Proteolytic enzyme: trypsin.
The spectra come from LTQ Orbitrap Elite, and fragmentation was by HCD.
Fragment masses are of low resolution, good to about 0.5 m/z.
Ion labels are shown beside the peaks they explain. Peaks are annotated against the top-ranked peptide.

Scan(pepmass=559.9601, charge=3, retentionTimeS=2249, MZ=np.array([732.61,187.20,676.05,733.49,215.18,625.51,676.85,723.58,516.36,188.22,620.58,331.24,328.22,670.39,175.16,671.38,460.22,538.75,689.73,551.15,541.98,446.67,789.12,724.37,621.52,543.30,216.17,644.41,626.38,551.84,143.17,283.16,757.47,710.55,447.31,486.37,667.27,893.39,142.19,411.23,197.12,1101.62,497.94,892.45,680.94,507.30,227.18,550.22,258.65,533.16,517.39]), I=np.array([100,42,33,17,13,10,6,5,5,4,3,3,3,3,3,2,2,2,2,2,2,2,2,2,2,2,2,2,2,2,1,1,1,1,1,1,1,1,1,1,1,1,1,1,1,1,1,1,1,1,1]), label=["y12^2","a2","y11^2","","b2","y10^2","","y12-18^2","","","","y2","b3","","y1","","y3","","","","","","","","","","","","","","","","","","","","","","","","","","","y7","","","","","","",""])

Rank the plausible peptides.
TILTMPETMSIERR
Estimated probability: 99%